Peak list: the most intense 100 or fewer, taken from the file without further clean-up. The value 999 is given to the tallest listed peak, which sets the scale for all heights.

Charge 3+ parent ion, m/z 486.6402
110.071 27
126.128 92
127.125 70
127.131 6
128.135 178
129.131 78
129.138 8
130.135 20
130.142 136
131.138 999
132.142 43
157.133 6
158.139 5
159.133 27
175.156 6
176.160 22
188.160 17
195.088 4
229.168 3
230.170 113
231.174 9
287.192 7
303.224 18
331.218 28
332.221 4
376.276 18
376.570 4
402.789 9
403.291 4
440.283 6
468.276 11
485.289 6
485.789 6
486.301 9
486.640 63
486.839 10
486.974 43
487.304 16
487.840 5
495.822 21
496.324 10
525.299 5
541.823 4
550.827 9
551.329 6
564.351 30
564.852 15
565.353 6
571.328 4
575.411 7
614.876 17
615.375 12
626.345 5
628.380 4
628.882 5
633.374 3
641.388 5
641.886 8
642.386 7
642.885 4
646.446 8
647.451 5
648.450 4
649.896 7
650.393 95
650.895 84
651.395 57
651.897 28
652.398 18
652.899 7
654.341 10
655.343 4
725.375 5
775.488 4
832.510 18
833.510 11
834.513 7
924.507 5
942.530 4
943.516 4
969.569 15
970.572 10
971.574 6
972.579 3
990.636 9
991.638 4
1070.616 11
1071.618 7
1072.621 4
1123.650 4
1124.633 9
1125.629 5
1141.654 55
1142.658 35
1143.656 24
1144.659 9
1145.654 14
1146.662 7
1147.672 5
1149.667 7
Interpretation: [TMT6plex]-THGEAK[TMT6plex]K[TMT6plex]
Chance of being right: 99%
Modifications: a TMT 6/10/11-plex tag on the N-terminus, a TMT 6/10/11-plex tag on K6 and a TMT 6/10/11-plex tag on K7 | Error: +1.2 ppm | Matched intensity: 72% | Protein: Nucleolin (Ncl, P09405) | Organism: Mus musculus | Measured neutral mass: 1456.899 Da | Stretches of unproven order: none
Identified fragments: 376.276 y1, 402.789 y3 2+, 990.636 y5, 495.822 y5 2+, 564.351 y6 2+, 376.570 y6 3+, 331.218 b1, 468.276 b2, 525.299 b3, 654.341 b4, 725.375 b5, 541.823 b6 2+, 303.224 a1, 440.283 a2, 626.345 a4, 486.640 precursor 3+, 110.071 H immonium, 230.170 cleaved tag, 126.128 tag reporter, 127.125 tag reporter, 127.131 tag reporter, 128.135 tag reporter, 129.131 tag reporter, 129.138 tag reporter, 130.135 tag reporter, 130.142 tag reporter, 131.138 tag reporter, 132.142 tag reporter isotope, 231.174 cleaved tag isotope, 332.221 b1 isotope, 403.291 y3 2+ isotope, 486.974 precursor 3+ isotope, 496.324 y5 2+ isotope, 564.852 y6 2+ isotope, 565.353 y6 2+ 2nd isotope, 655.343 b4 isotope, 991.638 y5 isotope

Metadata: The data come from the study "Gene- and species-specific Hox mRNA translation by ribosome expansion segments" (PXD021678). Organism of origin: Mus musculus. Protease for the digest: trypsin. Fragmentation: HCD; instrument: LTQ Orbitrap Elite.